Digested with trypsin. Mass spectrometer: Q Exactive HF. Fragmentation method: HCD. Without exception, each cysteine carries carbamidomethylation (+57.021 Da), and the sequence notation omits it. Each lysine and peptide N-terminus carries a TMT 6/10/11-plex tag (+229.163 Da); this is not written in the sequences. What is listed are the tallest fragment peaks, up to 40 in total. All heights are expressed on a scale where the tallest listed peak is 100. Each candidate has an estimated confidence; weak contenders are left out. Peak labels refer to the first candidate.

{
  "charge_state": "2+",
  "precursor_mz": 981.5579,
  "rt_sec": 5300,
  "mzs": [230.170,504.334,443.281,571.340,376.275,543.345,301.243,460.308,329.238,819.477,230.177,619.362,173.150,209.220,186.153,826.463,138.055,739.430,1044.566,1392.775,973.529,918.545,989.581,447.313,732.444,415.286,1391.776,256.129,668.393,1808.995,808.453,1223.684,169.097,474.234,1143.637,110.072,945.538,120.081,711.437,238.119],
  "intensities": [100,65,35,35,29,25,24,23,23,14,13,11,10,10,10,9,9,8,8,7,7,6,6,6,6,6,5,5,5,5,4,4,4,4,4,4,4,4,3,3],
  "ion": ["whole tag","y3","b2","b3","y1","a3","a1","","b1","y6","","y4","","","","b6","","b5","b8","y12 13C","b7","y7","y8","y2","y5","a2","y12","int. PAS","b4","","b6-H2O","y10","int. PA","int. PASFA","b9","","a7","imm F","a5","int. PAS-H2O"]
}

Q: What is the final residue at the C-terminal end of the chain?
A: K, that is, lysine.

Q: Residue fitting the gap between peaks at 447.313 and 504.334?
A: The interval measures 57.021 and matches glycine (G), residue mass 57.021.

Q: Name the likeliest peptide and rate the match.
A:
- VNQPASFAVSLN[Deamidated]GAK (0.99)

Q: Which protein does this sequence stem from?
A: Filamin-A (FLNA, P21333), residues 2347 to 2361.